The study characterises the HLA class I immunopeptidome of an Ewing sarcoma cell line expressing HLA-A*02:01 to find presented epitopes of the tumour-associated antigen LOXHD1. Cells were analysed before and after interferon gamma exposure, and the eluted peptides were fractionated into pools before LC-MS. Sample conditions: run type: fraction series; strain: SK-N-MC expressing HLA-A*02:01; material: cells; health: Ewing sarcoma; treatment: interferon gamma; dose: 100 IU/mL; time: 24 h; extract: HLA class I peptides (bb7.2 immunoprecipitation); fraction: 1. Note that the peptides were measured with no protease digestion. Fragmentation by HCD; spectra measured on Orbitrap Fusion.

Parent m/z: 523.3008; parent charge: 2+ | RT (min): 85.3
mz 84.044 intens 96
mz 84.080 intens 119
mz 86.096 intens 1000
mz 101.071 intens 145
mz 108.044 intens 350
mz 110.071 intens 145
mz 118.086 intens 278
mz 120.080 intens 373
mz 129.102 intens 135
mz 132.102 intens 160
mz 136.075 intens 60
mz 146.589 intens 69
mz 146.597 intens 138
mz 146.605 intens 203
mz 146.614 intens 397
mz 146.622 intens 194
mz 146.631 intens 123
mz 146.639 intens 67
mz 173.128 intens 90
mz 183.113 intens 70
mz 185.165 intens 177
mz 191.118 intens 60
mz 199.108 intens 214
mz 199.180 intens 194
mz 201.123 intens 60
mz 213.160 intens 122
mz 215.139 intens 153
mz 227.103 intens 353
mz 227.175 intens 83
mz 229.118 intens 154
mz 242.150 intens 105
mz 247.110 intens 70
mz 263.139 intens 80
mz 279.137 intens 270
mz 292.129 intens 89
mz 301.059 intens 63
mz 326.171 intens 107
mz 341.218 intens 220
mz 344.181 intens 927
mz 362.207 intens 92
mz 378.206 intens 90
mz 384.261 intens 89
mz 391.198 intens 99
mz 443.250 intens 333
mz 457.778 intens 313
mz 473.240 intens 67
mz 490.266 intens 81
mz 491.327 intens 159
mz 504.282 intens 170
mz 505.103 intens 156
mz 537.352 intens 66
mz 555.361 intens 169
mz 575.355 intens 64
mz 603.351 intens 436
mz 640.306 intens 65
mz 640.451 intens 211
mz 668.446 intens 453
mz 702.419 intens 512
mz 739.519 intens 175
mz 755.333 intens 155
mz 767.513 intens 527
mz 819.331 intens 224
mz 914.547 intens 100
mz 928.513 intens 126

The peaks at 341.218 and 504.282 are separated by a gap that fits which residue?
The two peaks differ by 163.064; this matches tyrosine (Y), residue mass 163.063.

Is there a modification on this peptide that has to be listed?
Nope.

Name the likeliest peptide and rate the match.
VLQYVVPEV, probability 0.99

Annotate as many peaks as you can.
84.044 [immonium E-H2O] | 86.096 [immonium L/I] | 101.071 [immonium Q] | 118.086 [y1] | 136.075 [immonium Y] | 185.165 [a2] | 213.160 [b2] | 229.118 [y2-H2O] | 326.171 [y3-H2O] | 341.218 [b3] | 344.181 [y3] | 362.207 [int YVV] | 391.198 [int QYV] | 443.250 [y4] | 490.266 [int QYVV] | 504.282 [b4] | 575.355 [a5] | 603.351 [b5] | 702.419 [b6] | 928.513 [b8]

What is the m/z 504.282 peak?
m/z 504.282 is assigned as b4, that is, the first 4 residues (VLQY), charge 1+.

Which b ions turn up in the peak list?
b2, b3, b4, b5, b6 and b8.

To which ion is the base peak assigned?
The ion immonium L/I gives the peak at m/z 86.096; it corresponds to the immonium ion of leucine or isoleucine.